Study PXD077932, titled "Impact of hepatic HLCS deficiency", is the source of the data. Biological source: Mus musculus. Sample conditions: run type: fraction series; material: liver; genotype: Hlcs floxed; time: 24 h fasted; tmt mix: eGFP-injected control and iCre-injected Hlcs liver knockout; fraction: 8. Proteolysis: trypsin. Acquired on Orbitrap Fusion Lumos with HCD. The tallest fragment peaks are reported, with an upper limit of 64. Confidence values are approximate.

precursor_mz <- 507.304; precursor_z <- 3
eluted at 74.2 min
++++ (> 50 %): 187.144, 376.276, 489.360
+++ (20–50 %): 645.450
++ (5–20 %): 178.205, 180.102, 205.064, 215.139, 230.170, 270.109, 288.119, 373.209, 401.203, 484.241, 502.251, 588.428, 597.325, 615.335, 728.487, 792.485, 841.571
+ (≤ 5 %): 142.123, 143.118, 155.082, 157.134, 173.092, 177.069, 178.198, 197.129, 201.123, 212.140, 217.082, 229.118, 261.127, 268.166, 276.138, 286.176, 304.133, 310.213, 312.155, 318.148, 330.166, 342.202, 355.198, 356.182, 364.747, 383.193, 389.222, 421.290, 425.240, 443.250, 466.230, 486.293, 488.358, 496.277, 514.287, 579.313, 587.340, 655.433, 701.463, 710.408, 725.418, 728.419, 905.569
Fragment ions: 376.276 = y1 +K(tmt), 489.360 = y2 +L, 588.428 = y3 +V, 645.450 = y4 +G, 792.485 = y5 +M(ox), 905.569 = y6 +L, 215.139 = b2 +TL, 286.176 = b3 +A, 502.251 = b5 +TD, 615.335 = b6 +I, 728.419 = b7 +L, 728.487 = y5-CH4SO, 841.571 = y6-CH4SO, 197.129 = b2-H2O, 268.166 = b3-H2O, 484.241 = b5-H2O, 597.325 = b6-H2O, 710.408 = b7-H2O, 187.144 = a2, 587.340 = a6, 155.082 = int(AT-H2O), 173.092 = int(AT), 177.069 = int(M(ox)G-CO), 201.123 = int(DI-CO), 205.064 = int(M(ox)G), 217.082 = int(TD), 229.118 = int(DI), 261.127 = int(LM(ox)), 270.109 = int(ATD-H2O), 288.119 = int(ATD), 304.133 = int(M(ox)GV), 312.155 = int(TDI-H2O), 318.148 = int(LM(ox)G), 330.166 = int(TDI), 342.202 = int(DIL), 401.203 = int(LATD), 443.250 = int(TDIL), 230.170 = intact tag
Hits:
1. TLATDILM(ox)GVLK(tmt), probability 95%
PTMs: oxidation on M8 and a TMT 6/10/11-plex tag on K12 | Molecular formula: C65[13C]4H123N14[15N]O20S | Calculated monoisotopic mass: 1518.8894 Da | Bonds covered: 9 of 11 | From protein: ATP-dependent RNA helicase DHX15 (Dhx15, O35286) | Protein positions: 266-277 | Protein's organism: Mus musculus | Measured neutral mass: 1518.890 Da